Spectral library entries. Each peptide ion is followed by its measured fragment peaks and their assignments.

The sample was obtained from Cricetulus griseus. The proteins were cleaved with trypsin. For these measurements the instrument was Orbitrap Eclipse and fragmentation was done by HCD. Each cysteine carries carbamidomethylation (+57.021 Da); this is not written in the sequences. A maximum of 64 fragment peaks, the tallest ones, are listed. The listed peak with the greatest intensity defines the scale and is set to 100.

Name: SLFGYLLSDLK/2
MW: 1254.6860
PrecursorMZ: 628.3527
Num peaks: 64
120.081 58 imm. F
129.102 8 y1-H2O
130.086 3 y1-NH3
136.076 21 imm. Y
143.118 3
147.113 7 y1
159.092 3
171.113 3
173.120 2
173.129 100 a2
175.119 11
177.102 5 internal-FG-CO
181.625 26
183.113 3 b2-H2O
183.150 4
197.128 3
199.181 4 internal-LL-CO
200.139 3
201.087 3
201.124 43 b2
205.098 7 internal-FG
214.119 3
227.176 4 internal-LL
233.165 5 internal-LF-CO
244.166 5
260.197 15 y2
261.160 3 internal-LF
268.166 3
277.155 5 internal-YL
303.172 3
319.166 3
330.182 3 b3-H2O
334.176 3 internal-GYL
340.166 3
346.177 3
348.192 6 b3
350.151 3
368.161 8 internal-FGY
374.277 3
375.226 4 y3
387.205 3 b4-H2O
453.250 5
462.257 16 y4
507.257 3
528.293 5 y9(2+)
550.268 2 b5-H2O
566.333 3
568.277 2 b5
575.341 29 y5
659.349 5
688.425 30 y6
718.424 5
740.798 3
770.389 3
784.870 7
812.407 5
819.845 8
820.346 10
820.429 3
851.489 24 y7
908.511 62 y8
910.498 3
918.677 3
1055.579 72 y9
Match confidence: 99%

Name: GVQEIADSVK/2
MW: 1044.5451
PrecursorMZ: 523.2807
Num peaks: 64
101.071 24 imm. Q
110.071 5
120.081 7
129.102 95 a2
130.086 7 y1-NH3
131.118 4
136.076 8
147.113 20 y1
157.097 37 b2
173.129 29
175.119 7
183.149 12
185.165 9
201.124 15
211.144 7
213.087 4
213.160 5
225.124 4
228.135 6 internal-VQ
229.119 5
230.114 4 internal-QE-CO
240.098 4 internal-QE-H2O
241.082 7
242.150 11
246.182 8 y2
258.109 18 internal-QE
285.156 20 b3
316.685 10 y6(2+)
326.172 8
333.214 24 y3
354.167 12
380.230 5
413.720 4
414.199 12 b4
422.743 42
425.204 4
427.225 6
436.230 100 y8-H2O(2+)
444.246 4
445.236 13 y8(2+)
448.241 26 y4
455.262 5
472.278 5
514.276 9 parent-H2O(2+)
519.278 75 y5
539.247 4
617.294 5
632.363 50 y6
634.342 16
703.378 4
704.329 8
715.384 7
743.393 9 y7-H2O
747.422 5
761.405 70 y7
804.428 5
805.379 13
817.412 5
832.393 7
844.476 19
871.452 8 y8-H2O
872.437 37 y8-NH3
889.463 51 y8
931.458 4
Match confidence: 99%

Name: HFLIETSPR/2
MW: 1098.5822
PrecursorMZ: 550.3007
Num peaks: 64
110.071 31 imm. H
120.081 21 imm. F
129.102 35
130.086 9
133.061 8
136.076 58
141.102 48
147.113 17
161.092 10
169.097 53
171.113 7
175.119 19 y1
189.087 12
199.108 8
201.124 10
207.113 35
215.140 7
221.092 12
227.103 10
235.108 10
244.166 10
256.130 21
257.140 19 a2
261.157 8
285.135 27 b2
285.156 7
292.130 10
307.144 11
408.192 10
456.217 23
471.220 11
485.255 7
486.175 11
518.271 7
519.272 11
530.313 74
536.252 16
541.296 24 parent-H2O(2+)
565.273 7
570.290 10
590.308 15
629.381 36
632.328 9
637.299 25
685.332 14
686.869 9
702.379 13 y6
703.365 14
736.368 7
738.379 23
757.439 22
814.373 9
815.463 38 y7
824.409 7
844.471 31
856.398 7
857.548 8
866.438 32
880.420 13
911.433 21
931.503 100
937.442 26
962.532 23 y8
1002.541 43
Match confidence: 90%

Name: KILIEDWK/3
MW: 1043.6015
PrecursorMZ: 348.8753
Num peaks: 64
101.107 3 a1
102.055 11 imm. E
110.071 4
119.049 5
120.081 58
129.102 29 y1-H2O
130.065 3
130.086 13 y1-NH3
136.076 100
143.118 22
147.044 4
147.113 21 y1
158.093 8
159.092 24 imm. W
166.087 3
170.060 4
171.113 9
175.119 41
185.165 5
187.087 3
191.118 3
197.165 29
199.181 4
201.124 3
213.160 3
214.192 4 a2
215.114 4
224.176 4 b2-H2O
225.160 4 b2-NH3
232.141 6
233.165 5
242.187 5 b2
257.161 8
261.160 4
267.150 7
274.119 5
274.188 14
283.145 33
286.177 3
288.171 7
298.155 3
311.140 4
316.166 8 y2-NH3
327.276 11 a3
333.193 31 y2
337.260 11 b3-H2O
338.244 6 b3-NH3
340.171 3
352.235 4
355.271 23 b3
362.183 5
370.246 5
379.209 15
387.272 74
402.247 5
440.360 4 a4
448.220 8 y3
468.355 5 b4
526.278 38
534.341 68
549.315 5
559.252 12 y4-H2O
577.263 8 y4
597.315 32
Match confidence: 99%

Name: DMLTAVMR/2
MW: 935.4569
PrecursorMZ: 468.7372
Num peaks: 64
104.053 4 imm. M
110.072 2
120.081 11
129.103 3
130.087 1
136.076 5
143.118 1
147.113 2
153.066 3
158.093 2 y1-NH3
159.059 2
159.092 2
169.134 1
171.077 41
173.092 2 internal-TA
175.119 12 y1
181.624 2
183.113 1
187.145 8 internal-LT-CO
197.129 2 internal-LT-H2O
199.072 1
201.070 1
201.124 3
215.140 6 internal-LT
217.136 3 internal-ML-CO
219.080 80 a2
221.093 3
229.065 3 b2-H2O
230.049 1
231.115 1 internal-VM
234.124 1
245.131 1 internal-ML
247.075 50 b2
249.124 6
268.166 2
272.161 2 internal-TAV
288.135 1
289.134 7 y2-NH3
306.145 4
306.161 5 y2
336.698 5 y6-H2O(2+)
360.160 5 b3
368.162 2
388.202 2 y3-NH3
402.218 2 y7-H2O(2+)
405.229 13 y3
443.197 3 b4-H2O
450.247 1
459.240 1 y4-NH3
459.731 2 parent-H2O(2+)
461.207 3 b4
476.266 39 y4
514.234 1 b5-H2O
533.288 3
559.304 2 y5-H2O
560.289 1 y5-NH3
563.331 1
577.314 100 y5
587.298 4
672.387 9 y6-H2O
676.378 2
690.397 77 y6
721.401 2
831.422 2
Match confidence: 99%